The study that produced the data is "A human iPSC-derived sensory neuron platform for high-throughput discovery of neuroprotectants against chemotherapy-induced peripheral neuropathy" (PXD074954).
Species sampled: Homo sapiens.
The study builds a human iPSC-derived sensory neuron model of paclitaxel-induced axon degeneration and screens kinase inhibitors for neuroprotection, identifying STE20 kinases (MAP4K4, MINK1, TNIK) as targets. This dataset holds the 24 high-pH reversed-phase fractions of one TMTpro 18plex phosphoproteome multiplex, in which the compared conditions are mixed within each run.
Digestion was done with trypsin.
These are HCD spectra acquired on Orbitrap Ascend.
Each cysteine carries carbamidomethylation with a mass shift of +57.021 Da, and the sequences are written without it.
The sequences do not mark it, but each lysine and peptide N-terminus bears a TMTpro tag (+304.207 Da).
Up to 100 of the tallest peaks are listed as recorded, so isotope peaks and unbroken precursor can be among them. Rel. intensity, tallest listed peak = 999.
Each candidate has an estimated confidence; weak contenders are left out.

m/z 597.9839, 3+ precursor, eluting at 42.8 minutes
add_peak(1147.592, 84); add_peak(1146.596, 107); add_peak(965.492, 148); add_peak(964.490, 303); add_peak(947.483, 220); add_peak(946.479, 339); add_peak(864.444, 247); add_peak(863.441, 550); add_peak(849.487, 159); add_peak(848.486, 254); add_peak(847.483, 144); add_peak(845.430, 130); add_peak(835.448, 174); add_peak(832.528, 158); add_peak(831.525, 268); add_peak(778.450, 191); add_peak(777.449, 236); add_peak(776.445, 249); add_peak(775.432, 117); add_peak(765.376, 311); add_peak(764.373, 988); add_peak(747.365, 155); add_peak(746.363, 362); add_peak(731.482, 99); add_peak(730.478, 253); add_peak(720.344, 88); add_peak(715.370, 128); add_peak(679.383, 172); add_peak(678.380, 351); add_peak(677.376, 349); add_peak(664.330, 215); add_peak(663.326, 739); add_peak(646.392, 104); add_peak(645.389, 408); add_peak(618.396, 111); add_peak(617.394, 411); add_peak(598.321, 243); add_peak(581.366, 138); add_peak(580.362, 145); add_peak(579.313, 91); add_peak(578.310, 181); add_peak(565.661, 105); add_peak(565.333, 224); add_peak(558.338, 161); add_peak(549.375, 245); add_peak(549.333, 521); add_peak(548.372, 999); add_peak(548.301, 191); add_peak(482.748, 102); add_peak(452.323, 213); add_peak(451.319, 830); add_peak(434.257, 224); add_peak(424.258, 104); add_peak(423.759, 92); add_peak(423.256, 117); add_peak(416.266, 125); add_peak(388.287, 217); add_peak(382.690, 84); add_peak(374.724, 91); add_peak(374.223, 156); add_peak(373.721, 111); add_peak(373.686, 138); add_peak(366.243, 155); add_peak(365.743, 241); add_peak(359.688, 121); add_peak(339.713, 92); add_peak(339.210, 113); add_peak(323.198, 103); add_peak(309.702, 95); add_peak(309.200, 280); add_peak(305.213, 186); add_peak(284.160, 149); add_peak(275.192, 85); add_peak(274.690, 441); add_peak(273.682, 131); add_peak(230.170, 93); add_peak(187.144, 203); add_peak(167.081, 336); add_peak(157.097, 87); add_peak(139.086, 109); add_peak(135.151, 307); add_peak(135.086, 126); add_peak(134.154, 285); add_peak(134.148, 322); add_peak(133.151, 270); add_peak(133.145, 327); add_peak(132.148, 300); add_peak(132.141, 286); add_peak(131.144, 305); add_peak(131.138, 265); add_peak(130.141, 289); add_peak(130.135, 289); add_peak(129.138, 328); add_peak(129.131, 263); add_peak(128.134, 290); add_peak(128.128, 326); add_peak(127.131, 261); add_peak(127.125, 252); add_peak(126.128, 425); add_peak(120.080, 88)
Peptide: ENDTVTIS[+79.9663]PK [0.99]
Modified residues: phosphorylation on S8; Calculated monoisotopic mass: 1790.9312 Da; Error: -0.8 ppm; Matched intensity: 68%; Cleavages seen: 9 of 9; From protein: Transcription factor 20 (TCF20, Q9UGU0); Precursor neutral mass: 1790.930 Da; Order taken from the database: none
Fragment assignments: 126.128 [reporter] | 127.125 [reporter] | 127.131 [reporter] | 128.128 [reporter] | 128.134 [reporter] | 129.131 [reporter] | 129.138 [reporter] | 130.135 [reporter] | 130.141 [reporter] | 131.138 [reporter] | 131.144 [reporter] | 132.141 [reporter] | 132.148 [reporter] | 133.145 [reporter] | 133.151 [reporter] | 134.148 [reporter] | 134.154 [reporter] | 135.151 [reporter] | 274.690 [y2^2+] | 275.192 [y2^2+ 13C] | 305.213 [cleaved tag] | 309.200 [y3-H3PO4^2+] | 309.702 [y3-H3PO4^2+ 13C] | 365.743 [y4-H3PO4^2+] | 366.243 [y4-H3PO4^2+ 13C] | 416.266 [y5-H3PO4^2+] | 434.257 [b1] | 451.319 [y1] | 452.323 [y1 13C] | 548.301 [b2] | 548.372 [y2] | 549.375 [y2 13C] | 617.394 [y3-H3PO4] | 618.396 [y3-H3PO4 13C] | 663.326 [b3] | 664.330 [b3 13C] | 715.370 [y3] | 730.478 [y4-H3PO4] | 731.482 [y4-H3PO4 13C] | 746.363 [b4-H2O] | 747.365 [b4-H2O 13C] | 764.373 [b4] | 765.376 [b4 13C] | 831.525 [y5-H3PO4] | 832.528 [y5-H3PO4 13C] | 835.448 [a5] | 845.430 [b5-H2O] | 863.441 [b5] | 864.444 [b5 13C] | 946.479 [b6-H2O] | 947.483 [b6-H2O 13C] | 964.490 [b6] | 965.492 [b6 13C] | 1146.596 [b8-H3PO4] | 1147.592 [b8-H3PO4 13C]